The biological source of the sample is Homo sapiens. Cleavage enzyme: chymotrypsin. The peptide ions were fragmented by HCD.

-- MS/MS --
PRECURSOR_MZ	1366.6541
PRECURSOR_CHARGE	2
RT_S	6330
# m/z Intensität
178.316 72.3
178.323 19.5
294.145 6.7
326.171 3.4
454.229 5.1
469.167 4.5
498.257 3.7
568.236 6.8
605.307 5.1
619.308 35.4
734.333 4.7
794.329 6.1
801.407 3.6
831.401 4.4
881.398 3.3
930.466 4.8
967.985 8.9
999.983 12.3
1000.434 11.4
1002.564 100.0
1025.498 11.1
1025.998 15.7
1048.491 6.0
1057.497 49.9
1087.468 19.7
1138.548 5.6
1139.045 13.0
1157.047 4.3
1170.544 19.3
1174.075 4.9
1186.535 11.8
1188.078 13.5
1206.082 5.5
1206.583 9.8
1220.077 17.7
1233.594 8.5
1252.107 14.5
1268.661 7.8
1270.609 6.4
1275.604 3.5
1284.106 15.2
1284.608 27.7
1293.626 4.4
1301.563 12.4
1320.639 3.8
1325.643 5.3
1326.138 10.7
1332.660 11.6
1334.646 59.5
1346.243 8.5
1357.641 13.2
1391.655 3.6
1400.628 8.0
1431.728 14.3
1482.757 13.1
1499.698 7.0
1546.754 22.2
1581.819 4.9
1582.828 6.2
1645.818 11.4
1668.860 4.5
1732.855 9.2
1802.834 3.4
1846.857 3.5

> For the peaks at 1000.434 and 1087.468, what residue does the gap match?
The gap equals 87.034 and corresponds to serine (S), which has a residue mass of 87.032.

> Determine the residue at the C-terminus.
Phenylalanine [F].

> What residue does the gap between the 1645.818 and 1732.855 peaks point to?
Delta = 87.037; match: serine (S) (residue mass 87.032).

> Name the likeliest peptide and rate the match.
M(ox)ISRTPEVTCVVVDVSHEDPEVQF
Match probability: 99%
Other candidates: nothing close

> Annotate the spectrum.
294.145 -> y2, 326.171 -> internal-PEV, 454.229 -> internal-PEVQ, 469.167 -> internal-SHED, 605.307 -> b5, 619.308 -> y5, 734.333 -> y6, 831.401 -> b7, 930.466 -> b8, 999.983 -> b18²⁺, 1000.434 -> y8, 1048.491 -> b19-H2O²⁺, 1057.497 -> b19²⁺, 1087.468 -> y9, 1170.544 -> b21²⁺, 1186.535 -> y10, 1220.077 -> b22²⁺, 1233.594 -> b11, 1268.661 -> b12-CH4SO, 1275.604 -> b23-NH3²⁺, 1284.106 -> b23²⁺, 1284.608 -> y23-NH3²⁺, 1301.563 -> y11, 1332.660 -> b12, 1334.646 -> p-CH4SO²⁺, 1357.641 -> p-H2O²⁺, 1400.628 -> y12, 1431.728 -> b13, 1482.757 -> b14-CH4SO, 1499.698 -> y13, 1546.754 -> b14, 1581.819 -> b15-CH4SO, 1582.828 -> b15-CH4SO+i, 1645.818 -> b15, 1668.860 -> b16-CH4SO, 1732.855 -> b16, 1802.834 -> y16

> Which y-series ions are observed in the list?
y2, y5, y6, y8, y9, y10, y11, y12, y13 and y16.

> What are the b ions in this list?
b5, b7, b8, b11, b12, b13, b14, b15, b16, b18, b19, b21, b22 and b23.